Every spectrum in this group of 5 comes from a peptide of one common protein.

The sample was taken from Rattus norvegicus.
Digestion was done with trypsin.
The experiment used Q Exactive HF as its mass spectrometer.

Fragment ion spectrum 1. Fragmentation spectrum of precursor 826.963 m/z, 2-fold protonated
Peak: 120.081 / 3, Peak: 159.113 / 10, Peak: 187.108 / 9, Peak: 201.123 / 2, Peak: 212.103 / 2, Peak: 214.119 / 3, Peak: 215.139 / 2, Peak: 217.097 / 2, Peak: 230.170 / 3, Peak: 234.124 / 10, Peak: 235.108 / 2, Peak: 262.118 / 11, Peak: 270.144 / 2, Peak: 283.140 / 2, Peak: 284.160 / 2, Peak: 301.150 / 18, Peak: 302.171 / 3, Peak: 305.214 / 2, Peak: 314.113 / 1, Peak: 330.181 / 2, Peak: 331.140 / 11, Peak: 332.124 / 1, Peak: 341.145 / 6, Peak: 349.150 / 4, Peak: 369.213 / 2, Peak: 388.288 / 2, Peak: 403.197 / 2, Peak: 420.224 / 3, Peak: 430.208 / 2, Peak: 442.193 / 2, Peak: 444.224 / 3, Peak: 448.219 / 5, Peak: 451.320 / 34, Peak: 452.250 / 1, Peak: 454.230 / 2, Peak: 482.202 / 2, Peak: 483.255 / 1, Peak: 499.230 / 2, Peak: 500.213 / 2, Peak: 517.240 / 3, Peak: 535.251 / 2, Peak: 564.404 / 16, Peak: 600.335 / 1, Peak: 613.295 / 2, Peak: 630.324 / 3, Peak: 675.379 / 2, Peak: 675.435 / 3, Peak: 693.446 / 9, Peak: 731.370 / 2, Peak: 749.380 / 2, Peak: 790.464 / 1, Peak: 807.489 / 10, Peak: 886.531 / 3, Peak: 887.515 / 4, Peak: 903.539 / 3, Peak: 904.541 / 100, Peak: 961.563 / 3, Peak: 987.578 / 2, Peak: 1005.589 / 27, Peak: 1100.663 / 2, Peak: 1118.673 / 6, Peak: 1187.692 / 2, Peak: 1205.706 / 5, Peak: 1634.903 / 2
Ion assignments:
Imm-F	120.08
a2	159.11
b2	187.11
int. SL	201.12
int. PN	212.10
int. VN	214.12
int. LT	215.14
int. FS-H2O	217.10
int. NF-CO	234.12
int. FS	235.11
int. NF	262.12
b3-H2O	283.14
int. SLT-H2O	284.16
b3	301.15
int. SLT	302.17
tag ion	305.21
int. NFS-H2O	331.14
int. PNE	341.15
int. NFS	349.15
a4	420.22
b4-H2O	430.21
int. TPNE	442.19
b4	448.22
y1	451.32
int. PNEI	454.23
b5-H2O	517.24
b5	535.25
y2	564.40
b6-H2O	630.32
y3-H2O	675.44
y3	693.45
b7-H2O	731.37
b7	749.38
y4-NH3	790.46
y4	807.49
y5-H2O	886.53
y5-NH3	887.52
y5	904.54
y6-H2O	987.58
y6	1005.59
y7-H2O	1100.66
y7	1118.67
y8-H2O	1187.69
y8	1205.71
Interpretation: SVNFSLTPNEIK[+304.2071] - near certain

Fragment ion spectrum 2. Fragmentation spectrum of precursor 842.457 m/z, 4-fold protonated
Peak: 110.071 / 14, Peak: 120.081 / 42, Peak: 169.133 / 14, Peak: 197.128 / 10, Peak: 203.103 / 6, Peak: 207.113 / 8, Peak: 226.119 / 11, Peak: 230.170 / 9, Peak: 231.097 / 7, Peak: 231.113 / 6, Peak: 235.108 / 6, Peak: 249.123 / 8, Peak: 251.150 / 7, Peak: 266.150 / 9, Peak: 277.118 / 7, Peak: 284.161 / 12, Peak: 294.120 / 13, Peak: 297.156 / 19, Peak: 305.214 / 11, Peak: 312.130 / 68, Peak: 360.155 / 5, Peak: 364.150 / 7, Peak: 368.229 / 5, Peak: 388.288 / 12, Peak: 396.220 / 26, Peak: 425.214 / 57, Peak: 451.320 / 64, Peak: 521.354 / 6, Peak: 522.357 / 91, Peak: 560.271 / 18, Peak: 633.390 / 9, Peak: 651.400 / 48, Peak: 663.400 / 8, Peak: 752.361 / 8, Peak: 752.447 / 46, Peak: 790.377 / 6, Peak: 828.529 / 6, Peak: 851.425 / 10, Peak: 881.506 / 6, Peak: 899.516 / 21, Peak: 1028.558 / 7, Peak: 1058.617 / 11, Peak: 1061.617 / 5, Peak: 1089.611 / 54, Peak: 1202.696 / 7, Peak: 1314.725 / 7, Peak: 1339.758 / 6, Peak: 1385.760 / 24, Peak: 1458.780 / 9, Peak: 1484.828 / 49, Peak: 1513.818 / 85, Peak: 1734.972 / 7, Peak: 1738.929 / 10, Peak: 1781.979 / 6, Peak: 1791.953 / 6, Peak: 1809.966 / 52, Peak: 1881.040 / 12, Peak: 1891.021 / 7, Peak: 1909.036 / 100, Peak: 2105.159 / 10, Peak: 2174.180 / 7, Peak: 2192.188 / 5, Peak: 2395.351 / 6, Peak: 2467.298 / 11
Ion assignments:
Imm-H	110.07
Imm-F	120.08
int. VP-CO	169.13
int. VP	197.13
int. TE-CO	203.10
int. SF-CO	207.11
int. PQ	226.12
int. TE	231.10
int. FT-H2O	231.11
int. SF	235.11
int. FT	249.12
int. HL	251.15
int. PVS-H2O	266.15
int. FE	277.12
int. PVS	284.16
b3-H2O	294.12
int. PQA	297.16
tag ion	305.21
b3	312.13
int. SFE	364.15
b4	425.21
y1	451.32
y2	522.36
int. PVSFE	560.27
y3-H2O	633.39
y3	651.40
int. TEK[+304.2071]	663.40
b7	752.36
y4	752.45
b8	851.43
y5-H2O	881.51
y5	899.52
y6	1028.56
y10	1458.78
b11	1513.82
b13	1738.93
a14	1781.98
b14-H2O	1791.95
b14	1809.97
a15	1881.04
b15-H2O	1891.02
b15	1909.04
b17	2105.16
b18-H2O	2174.18
b18	2192.19
Interpretation: SSHLPTEVTEK[+304.2071]PQAVPVSFEFTEAK[+304.2071] - near certain

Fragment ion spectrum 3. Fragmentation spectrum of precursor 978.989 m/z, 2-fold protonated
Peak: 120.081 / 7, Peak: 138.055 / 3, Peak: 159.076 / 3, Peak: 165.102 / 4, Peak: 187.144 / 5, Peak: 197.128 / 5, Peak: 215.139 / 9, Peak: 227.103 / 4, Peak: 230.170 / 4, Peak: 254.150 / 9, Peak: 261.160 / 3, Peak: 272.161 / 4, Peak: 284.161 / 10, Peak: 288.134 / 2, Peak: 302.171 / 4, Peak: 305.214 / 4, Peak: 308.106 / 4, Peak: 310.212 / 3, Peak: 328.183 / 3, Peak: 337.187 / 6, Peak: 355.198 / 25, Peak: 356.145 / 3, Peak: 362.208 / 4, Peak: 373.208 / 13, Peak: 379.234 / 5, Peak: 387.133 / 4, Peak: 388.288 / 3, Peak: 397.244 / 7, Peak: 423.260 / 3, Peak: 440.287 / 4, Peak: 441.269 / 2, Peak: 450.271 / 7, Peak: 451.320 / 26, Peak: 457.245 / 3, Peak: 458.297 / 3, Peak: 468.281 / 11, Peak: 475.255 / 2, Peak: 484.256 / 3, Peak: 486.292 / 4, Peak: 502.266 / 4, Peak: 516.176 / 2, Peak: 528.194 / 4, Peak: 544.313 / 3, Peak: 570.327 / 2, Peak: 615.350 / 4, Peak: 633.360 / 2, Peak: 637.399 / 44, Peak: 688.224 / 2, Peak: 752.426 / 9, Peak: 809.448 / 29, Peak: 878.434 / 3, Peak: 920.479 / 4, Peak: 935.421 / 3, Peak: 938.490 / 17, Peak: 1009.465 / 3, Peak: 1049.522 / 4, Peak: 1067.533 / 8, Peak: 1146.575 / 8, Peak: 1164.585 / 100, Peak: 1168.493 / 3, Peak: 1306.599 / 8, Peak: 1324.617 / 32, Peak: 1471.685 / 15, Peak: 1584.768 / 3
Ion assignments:
Imm-F	120.08
b2	159.08
int. LT-CO	187.14
int. LT-H2O	197.13
int. LT	215.14
int. PE	227.10
b3-H2O	254.15
int. LF	261.16
b3	272.16
int. SLT-H2O	284.16
int. SLT	302.17
tag ion	305.21
int. FC[+57.0215]	308.11
b4-H2O	355.20
int. PEE	356.15
int. TLF	362.21
b4	373.21
int. C[+57.0215]PE	387.13
y1	451.32
a5	458.30
b5-H2O	468.28
b5	486.29
int. C[+57.0215]PEE	516.18
int. PEEGD	528.19
b6-H2O	615.35
b6	633.36
y2	637.40
y3	752.43
y4	809.45
y5-H2O	920.48
y5	938.49
y6-H2O	1049.52
y6	1067.53
y7-H2O	1146.58
y7	1164.59
y8-H2O	1306.60
y8	1324.62
y9	1471.69
y10	1584.77
Interpretation: ASLTLFC[+57.0215]PEEGDWK[+304.2071] - near certain

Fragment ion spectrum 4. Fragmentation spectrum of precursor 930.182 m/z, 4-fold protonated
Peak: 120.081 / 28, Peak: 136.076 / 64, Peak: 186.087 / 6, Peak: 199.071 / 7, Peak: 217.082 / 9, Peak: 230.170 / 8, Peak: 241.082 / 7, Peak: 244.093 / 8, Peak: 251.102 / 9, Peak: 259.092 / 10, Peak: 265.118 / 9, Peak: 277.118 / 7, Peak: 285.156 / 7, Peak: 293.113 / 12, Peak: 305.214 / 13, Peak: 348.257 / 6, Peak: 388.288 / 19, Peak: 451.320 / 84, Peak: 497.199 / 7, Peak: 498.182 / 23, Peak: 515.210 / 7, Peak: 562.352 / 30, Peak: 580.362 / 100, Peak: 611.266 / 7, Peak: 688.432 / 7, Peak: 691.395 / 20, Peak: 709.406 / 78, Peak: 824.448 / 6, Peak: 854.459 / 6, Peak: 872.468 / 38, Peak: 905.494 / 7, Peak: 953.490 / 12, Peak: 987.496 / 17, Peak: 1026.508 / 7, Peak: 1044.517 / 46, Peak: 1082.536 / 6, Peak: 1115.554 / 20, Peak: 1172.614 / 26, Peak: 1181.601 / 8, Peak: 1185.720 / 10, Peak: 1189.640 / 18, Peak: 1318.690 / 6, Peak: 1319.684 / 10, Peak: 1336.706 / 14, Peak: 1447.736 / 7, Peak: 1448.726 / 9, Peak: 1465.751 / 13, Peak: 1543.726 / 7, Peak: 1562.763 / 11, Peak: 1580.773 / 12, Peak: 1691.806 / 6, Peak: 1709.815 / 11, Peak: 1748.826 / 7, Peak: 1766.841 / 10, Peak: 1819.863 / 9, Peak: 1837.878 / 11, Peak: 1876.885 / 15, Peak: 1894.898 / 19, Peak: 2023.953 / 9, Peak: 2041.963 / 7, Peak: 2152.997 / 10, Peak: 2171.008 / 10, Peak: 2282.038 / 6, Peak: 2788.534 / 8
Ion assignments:
Imm-F	120.08
Imm-Y	136.08
b2	186.09
int. ES-H2O	199.07
int. ES	217.08
int. EE-H2O	241.08
int. AGD	244.09
int. EE	259.09
int. YE-CO	265.12
int. FE	277.12
b3	285.16
int. YE	293.11
tag ion	305.21
y1	451.32
b5-H2O	497.20
b5-NH3	498.18
b5	515.21
y2-H2O	562.35
y2	580.36
b6-NH3	611.27
y3-H2O	691.40
y3	709.41
int. K[+304.2071]FED	824.45
y4-H2O	854.46
y4	872.47
y5	987.50
y6-H2O	1026.51
y6	1044.52
y7	1115.55
b8-NH3	1172.61
b8	1189.64
b9-H2O	1318.69
b9-NH3	1319.68
b9	1336.71
b10-H2O	1447.74
b10-NH3	1448.73
b10	1465.75
b11-H2O	1562.76
b11	1580.77
b12-H2O	1691.81
b12	1709.82
b13-H2O	1748.83
b13	1766.84
b14-H2O	1819.86
b14	1837.88
b15-H2O	1876.89
b15	1894.90
b16-H2O	2023.95
b16	2041.96
b17-H2O	2153.00
b17	2171.01
b18-H2O	2282.04
Interpretation: QGVDDIEK[+304.2071]FEDEGAGFEESSEAGDYEEK[+304.2071] - near certain

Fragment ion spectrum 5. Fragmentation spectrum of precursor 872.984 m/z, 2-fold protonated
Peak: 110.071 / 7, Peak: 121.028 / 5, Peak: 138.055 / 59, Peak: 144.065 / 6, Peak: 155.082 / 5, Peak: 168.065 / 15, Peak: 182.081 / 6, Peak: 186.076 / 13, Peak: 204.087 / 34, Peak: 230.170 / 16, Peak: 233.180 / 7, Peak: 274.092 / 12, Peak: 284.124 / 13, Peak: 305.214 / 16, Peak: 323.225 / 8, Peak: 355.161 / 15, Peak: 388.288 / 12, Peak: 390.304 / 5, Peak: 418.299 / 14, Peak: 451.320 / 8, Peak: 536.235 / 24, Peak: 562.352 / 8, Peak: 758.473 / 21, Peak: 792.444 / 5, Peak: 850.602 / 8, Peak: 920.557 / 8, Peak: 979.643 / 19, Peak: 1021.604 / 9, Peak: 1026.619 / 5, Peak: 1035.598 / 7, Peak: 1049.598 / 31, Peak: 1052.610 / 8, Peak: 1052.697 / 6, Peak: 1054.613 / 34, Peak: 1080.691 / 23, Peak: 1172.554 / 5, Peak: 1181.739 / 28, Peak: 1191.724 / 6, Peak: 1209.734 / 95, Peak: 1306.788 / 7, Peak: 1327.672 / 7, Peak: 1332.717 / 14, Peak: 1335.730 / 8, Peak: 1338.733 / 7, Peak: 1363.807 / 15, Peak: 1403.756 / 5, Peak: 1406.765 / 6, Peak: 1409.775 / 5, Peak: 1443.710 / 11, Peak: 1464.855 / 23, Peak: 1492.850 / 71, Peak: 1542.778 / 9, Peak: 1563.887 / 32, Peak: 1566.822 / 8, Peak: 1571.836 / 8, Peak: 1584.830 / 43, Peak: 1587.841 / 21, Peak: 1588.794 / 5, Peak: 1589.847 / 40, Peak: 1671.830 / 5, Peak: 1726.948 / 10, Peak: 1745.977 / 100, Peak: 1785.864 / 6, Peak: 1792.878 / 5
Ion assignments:
y1	182.08
int. EPG	284.12
tag ion	305.21
int. PGEA	355.16
a1	390.30
b1	418.30
y5	536.24
int. K[+304.2071]ETE	792.44
b2	850.60
b3	979.64
a4	1052.70
b4	1080.69
a5	1181.74
b5-H2O	1191.72
b5	1209.73
b6	1306.79
y9	1327.67
b7	1363.81
a8	1464.86
b8	1492.85
b9	1563.89
Interpretation: [+304.2071]-LK[+304.2071]ETEPGEAY - near certain

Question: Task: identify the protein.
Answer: Microtubule-associated protein 1B (Map1b, P15205).